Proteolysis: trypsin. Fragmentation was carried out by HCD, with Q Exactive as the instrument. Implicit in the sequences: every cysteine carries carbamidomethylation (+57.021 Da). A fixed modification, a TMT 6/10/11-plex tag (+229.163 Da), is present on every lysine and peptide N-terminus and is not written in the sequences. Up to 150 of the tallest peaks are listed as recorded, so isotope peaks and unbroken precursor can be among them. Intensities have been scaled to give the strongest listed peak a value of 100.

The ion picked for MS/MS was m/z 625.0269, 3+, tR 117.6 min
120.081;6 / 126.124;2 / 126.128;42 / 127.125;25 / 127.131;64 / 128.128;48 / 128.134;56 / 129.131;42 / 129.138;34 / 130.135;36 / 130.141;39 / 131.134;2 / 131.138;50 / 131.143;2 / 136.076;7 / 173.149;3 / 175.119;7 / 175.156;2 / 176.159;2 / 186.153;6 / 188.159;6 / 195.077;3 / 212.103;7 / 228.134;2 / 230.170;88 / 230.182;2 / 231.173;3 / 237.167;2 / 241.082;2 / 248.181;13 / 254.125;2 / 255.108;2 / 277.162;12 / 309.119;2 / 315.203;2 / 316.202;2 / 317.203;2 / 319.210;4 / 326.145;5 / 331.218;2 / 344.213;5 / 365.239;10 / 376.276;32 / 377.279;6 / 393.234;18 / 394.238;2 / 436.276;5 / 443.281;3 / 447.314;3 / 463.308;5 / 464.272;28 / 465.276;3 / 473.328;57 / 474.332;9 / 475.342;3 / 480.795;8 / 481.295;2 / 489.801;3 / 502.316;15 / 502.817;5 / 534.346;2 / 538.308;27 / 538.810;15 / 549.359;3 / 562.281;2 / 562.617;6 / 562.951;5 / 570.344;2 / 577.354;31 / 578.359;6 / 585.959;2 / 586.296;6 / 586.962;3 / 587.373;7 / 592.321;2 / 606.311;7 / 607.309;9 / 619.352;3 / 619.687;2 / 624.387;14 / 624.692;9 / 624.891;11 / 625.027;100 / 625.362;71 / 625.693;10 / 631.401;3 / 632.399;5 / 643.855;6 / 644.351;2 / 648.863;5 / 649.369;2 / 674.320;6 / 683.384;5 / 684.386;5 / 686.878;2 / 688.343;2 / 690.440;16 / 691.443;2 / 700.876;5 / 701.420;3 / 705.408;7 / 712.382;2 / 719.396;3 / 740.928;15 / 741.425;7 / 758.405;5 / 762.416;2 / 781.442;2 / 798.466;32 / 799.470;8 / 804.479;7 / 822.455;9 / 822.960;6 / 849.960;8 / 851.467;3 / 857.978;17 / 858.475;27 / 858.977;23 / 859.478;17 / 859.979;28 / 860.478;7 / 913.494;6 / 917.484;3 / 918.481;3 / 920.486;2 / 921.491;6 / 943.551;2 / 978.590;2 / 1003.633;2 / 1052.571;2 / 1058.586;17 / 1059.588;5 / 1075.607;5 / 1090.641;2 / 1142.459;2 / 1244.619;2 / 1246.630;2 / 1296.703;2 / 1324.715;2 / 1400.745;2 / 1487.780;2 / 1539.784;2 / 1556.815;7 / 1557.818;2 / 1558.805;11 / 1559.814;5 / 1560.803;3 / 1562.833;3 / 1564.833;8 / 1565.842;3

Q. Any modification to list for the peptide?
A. No.

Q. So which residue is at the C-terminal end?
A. It is lysine (K).

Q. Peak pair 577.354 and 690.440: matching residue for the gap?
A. Gap 113.086: leucine or isoleucine (L/I), residue mass 113.084.

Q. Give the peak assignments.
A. 376.276 [y(1)], 473.328 [y(2)], 237.167 [y(2)²⁺], 587.373 [y(3)], 701.420 [y(4)], 798.466 [y(5)], 913.494 [y(6)], 592.321 [y(8)²⁺], 648.863 [y(9)²⁺], 705.408 [y(10)²⁺], 740.928 [y(11)²⁺], 393.234 [b(1)], 464.272 [b(2)], 577.354 [b(3)], 690.440 [b(4)], 804.479 [b(5)], 480.795 [b(6)²⁺], 1075.607 [b(7)], 538.308 [b(7)²⁺], 643.855 [b(9)²⁺], 1400.745 [b(10)], 700.876 [b(10)²⁺], 570.344 [y(3)-NH3], 781.442 [y(5)-NH3], 1052.571 [y(7)-NH3], 943.551 [b(6)-NH3], 1058.586 [b(7)-NH3], 365.239 [a(1)], 436.276 [a(2)], 549.359 [a(3)], 619.352 [prec-NH3³⁺], 625.027 [prec³⁺], 212.103 [PN internal], 228.134 [LN internal], 326.145 [PNN internal], 136.076 [imm. Y], 230.170 [cleaved tag], 126.124 [reporter ion], 126.128 [reporter ion], 127.125 [reporter ion], 127.131 [reporter ion], 128.128 [reporter ion], 128.134 [reporter ion], 129.131 [reporter ion], 129.138 [reporter ion], 130.135 [reporter ion], 130.141 [reporter ion], 131.134 [reporter ion], 131.138 [reporter ion], 131.143 [reporter ion], 231.173 [cleaved tag 13C], 377.279 [y(1) 13C], 394.238 [b(1) 13C], 465.276 [b(2) 13C], 474.332 [y(2) 13C], 481.295 [b(6)²⁺ 13C], 538.810 [b(7)²⁺ 13C], 578.359 [b(3) 13C], 619.687 [prec-NH3³⁺ 13C], 625.362 [prec³⁺ 13C], 625.693 [prec³⁺ 13C2], 649.369 [y(9)²⁺ 13C], 691.443 [b(4) 13C], 741.425 [y(11)²⁺ 13C], 799.470 [y(5) 13C], 1059.588 [b(7)-NH3 13C]

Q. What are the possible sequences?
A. YAILNRDPNNPK
Conf.: confident

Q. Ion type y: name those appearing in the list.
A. y1, y2, y3, y4, y5, y6, y8, y9, y10 and y11.

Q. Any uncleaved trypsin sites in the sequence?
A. Yes; the enzyme missed 1, after R6.

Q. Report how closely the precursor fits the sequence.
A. Calc. m/z 625.0281, error -1.8 ppm.